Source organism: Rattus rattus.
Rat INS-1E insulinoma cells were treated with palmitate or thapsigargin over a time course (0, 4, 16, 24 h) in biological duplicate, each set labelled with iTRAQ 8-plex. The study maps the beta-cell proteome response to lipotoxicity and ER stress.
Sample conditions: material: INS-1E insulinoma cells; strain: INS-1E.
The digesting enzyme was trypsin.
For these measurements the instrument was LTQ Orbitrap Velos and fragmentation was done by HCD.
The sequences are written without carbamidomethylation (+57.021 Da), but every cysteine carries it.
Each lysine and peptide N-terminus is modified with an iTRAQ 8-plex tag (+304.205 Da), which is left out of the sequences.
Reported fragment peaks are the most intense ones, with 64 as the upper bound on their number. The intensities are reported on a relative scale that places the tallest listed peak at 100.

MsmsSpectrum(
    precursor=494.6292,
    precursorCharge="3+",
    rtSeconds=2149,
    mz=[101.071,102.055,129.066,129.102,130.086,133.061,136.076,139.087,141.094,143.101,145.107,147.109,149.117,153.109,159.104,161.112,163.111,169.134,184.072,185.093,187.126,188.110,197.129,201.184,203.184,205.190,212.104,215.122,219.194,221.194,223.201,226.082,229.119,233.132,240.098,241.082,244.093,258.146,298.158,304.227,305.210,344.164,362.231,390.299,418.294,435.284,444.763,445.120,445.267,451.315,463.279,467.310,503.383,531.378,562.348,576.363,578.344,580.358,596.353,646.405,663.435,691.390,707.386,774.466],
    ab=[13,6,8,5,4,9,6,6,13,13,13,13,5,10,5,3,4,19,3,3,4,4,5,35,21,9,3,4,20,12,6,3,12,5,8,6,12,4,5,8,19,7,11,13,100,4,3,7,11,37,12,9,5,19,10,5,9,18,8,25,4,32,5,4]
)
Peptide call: LLDQQEK, near certain
PTMs: only the fixed ones
Formula: C51[13C]14H112N16[15N]2O20
Mass error: -3.6 ppm
Share of listed intensity explained: 42%
Cleavages seen: 6 of 6
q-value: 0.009
Order not shown by the fragments: none
Annotation:
m/z 451.315: y1
m/z 580.358: y2
m/z 418.294: b1
m/z 531.378: b2
m/z 646.405: b3
m/z 774.466: b4
m/z 562.348: y2-18
m/z 691.390: y3-17
m/z 390.299: a1
m/z 503.383: a2
m/z 101.071: imm. Q
m/z 102.055: imm. E
m/z 305.210: whole tag